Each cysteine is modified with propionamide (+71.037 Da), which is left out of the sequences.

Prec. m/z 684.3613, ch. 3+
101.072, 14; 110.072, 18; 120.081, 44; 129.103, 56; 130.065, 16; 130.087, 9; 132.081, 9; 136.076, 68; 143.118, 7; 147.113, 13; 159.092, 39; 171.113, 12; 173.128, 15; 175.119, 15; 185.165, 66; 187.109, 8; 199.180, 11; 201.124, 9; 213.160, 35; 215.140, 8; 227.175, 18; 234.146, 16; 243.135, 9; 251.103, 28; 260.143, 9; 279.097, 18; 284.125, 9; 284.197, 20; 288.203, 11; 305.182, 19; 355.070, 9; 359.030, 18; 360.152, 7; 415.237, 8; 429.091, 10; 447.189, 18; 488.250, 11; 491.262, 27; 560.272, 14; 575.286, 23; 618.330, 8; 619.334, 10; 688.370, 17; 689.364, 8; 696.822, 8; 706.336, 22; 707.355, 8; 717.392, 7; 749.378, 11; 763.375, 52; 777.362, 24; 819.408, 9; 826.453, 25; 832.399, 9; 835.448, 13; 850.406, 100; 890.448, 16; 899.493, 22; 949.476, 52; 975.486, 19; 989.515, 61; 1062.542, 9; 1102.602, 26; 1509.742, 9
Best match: VIAMKPDAYIVSGSQWASK (99%)
Mods: none
Molecular formula: C93H147N23O27S
Theoretical neutral mass: 2050.0557 Da
Intensity explained: 59%
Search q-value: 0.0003
Neutral mass: 2050.062 Da
Peak annotations:
101.072, 14 <Q immonium>; 110.072, 18 <unassigned>; 120.081, 44 <unassigned>; 129.103, 56 <y(1)-H2O>; 130.065, 16 <unassigned>; 130.087, 9 <y(1)-NH3>; 132.081, 9 <unassigned>; 136.076, 68 <Y immonium>; 143.118, 7 <unassigned>; 147.113, 13 <y(1)>; 159.092, 39 <W immonium>; 171.113, 12 <unassigned>; 173.128, 15 <unassigned>; 175.119, 15 <unassigned>; 185.165, 66 <a(2)>; 187.109, 8 <int VS>; 199.180, 11 <unassigned>; 201.124, 9 <unassigned>; 213.160, 35 <b(2)>; 215.140, 8 <unassigned>; 227.175, 18 <unassigned>; 234.146, 16 <y(2)>; 243.135, 9 <unassigned>; 251.103, 28 <unassigned>; 260.143, 9 <int MK>; 279.097, 18 <unassigned>; 284.125, 9 <int PDA>; 284.197, 20 <b(3)>; 288.203, 11 <unassigned>; 305.182, 19 <y(3)>; 355.070, 9 <unassigned>; 359.030, 18 <unassigned>; 360.152, 7 <int SGSQ>; 415.237, 8 <b(4)>; 429.091, 10 <unassigned>; 447.189, 18 <int PDAY>; 488.250, 11 <unassigned>; 491.262, 27 <y(4)>; 560.272, 14 <int PDAYI>; 575.286, 23 <unassigned>; 618.330, 8 <unassigned>; 619.334, 10 <unassigned>; 688.370, 17 <unassigned>; 689.364, 8 <unassigned>; 696.822, 8 <unassigned>; 706.336, 22 <unassigned>; 707.355, 8 <unassigned>; 717.392, 7 <unassigned>; 749.378, 11 <unassigned>; 763.375, 52 <y(7)>; 777.362, 24 <unassigned>; 819.408, 9 <unassigned>; 826.453, 25 <b(8)>; 832.399, 9 <y(8)-H2O>; 835.448, 13 <unassigned>; 850.406, 100 <y(8)>; 890.448, 16 <unassigned>; 899.493, 22 <unassigned>; 949.476, 52 <y(9)>; 975.486, 19 <unassigned>; 989.515, 61 <b(9)>; 1062.542, 9 <unassigned>; 1102.602, 26 <b(10)>; 1509.742, 9 <unassigned>

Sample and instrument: Protease: trypsin. Tandem mass spectra were obtained on Q Exactive.